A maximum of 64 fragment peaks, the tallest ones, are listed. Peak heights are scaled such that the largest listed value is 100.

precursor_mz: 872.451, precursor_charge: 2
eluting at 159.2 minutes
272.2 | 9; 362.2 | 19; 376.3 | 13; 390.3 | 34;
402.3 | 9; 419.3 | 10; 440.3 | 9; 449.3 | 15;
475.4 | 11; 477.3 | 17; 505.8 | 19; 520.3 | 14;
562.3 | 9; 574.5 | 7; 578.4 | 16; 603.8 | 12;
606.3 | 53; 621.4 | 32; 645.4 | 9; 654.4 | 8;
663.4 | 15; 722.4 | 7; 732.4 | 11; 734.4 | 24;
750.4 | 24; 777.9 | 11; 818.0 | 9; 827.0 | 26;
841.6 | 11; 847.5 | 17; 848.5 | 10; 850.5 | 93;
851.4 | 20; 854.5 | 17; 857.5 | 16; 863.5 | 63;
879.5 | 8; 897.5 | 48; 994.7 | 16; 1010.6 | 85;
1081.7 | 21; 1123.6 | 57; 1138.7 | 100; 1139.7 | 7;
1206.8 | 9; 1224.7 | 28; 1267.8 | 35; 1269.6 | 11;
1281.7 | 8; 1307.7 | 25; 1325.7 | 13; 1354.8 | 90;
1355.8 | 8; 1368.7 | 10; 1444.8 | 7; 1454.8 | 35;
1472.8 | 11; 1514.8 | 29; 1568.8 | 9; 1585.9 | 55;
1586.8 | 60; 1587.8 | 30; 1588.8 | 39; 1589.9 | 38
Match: (tmt)-C(cam)SEGSFLLTTFPR
ID confidence: 99%
PTMs: a TMT 6/10/11-plex tag on the N-terminus and carbamidomethylation on C1
Elemental formula: C75[13C]4H123N18[15N]O23S
Calculated mass: 1742.8864 Da
Organism: Homo sapiens
Order not fixed by the main ion series: P12-R13
Peaks accounted for: {"y2 +PR": 272.2, "y3 +F": 419.3, "y4 +T": 520.3, "y5 +T": 621.4, "y6 +L": 734.4, "y7 +L": 847.5, "y8 +F": 994.7, "y9 +S": 1081.7, "y10 +G": 1138.7, "y11 +E": 1267.8, "y12 +S": 1354.8, "b1 +(tmt)-C(cam)": 390.3, "b2 +S": 477.3, "b3 +E": 606.3, "b4 +G": 663.4, "b5 +S": 750.4, "b6 +F": 897.5, "b7 +L": 1010.6, "b8 +L": 1123.6, "b9 +T": 1224.7, "b10 +T": 1325.7, "b11 +F": 1472.8, "y3-NH3": 402.3, "b4-H2O": 645.4, "b5-H2O": 732.4, "b6-H2O": 879.5, "b10-H2O": 1307.7, "b11-H2O": 1454.8, "a1": 362.2, "a2": 449.3, "a3": 578.4, "a5": 722.4, "a11": 1444.8, "precursor-H2O++": 863.5, "y7 isotope": 848.5, "y10 isotope": 1139.7, "y12 isotope": 1355.8}

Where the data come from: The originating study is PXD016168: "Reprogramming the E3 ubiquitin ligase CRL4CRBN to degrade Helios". The sample was sourced from Homo sapiens. Experimental condition: run type: fraction series; strain: Jurkat; material: cells; health: T-cell acute lymphoblastic leukemia cell line; time: 4 hours; tmt channels: vehicle (DMSO) x3, ALV1 1 µM, ALV2 1 µM; fraction: 14. The digestion used trypsin. The peptide ions were fragmented by CID; the mass spectrometer was Orbitrap Fusion Lumos. MS2 resolution: low (0.5 m/z tolerance).